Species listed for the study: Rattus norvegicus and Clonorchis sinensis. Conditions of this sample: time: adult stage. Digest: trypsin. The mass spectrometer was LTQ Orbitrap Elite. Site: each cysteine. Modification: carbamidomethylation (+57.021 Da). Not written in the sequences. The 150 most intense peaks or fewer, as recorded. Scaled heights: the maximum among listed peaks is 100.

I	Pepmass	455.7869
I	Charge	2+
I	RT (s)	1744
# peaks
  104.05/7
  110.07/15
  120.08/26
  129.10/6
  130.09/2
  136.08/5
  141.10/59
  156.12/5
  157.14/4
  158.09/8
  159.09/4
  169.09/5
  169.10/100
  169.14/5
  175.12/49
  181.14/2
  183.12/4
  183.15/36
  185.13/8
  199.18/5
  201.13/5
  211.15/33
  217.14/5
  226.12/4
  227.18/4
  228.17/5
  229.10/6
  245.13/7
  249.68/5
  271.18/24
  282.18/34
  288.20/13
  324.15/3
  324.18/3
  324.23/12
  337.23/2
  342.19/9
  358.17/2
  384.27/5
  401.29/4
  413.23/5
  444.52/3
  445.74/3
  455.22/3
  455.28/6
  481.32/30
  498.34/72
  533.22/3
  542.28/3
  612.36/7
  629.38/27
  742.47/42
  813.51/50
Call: PALMPILR
Confidence: 99%
Precursor mass error: +13.4 ppm
Matched intensity: 82%
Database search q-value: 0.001
Species: Clonorchis sinensis
Observed mass: 909.559 Da
Fragment ions: b2 at 169.10, y4 at 498.34, a2 at 141.10, y7 at 813.51, y1 at 175.12, y6 at 742.47, PI-CO internal at 183.15, b3 at 282.18, PI internal at 211.15, y4-NH3 at 481.32, y5 at 629.38, y2-NH3 at 271.18, y2 at 288.20, PIL internal at 324.23, LMP internal at 342.19, y1-NH3 at 158.09, AL internal at 185.13, LM internal at 245.13, Imm-M at 104.05, y5-NH3 at 612.36, b4 at 413.23, LM-CO internal at 217.14, y4(2+) at 249.68, y3-NH3 at 384.27, AL-CO internal at 157.14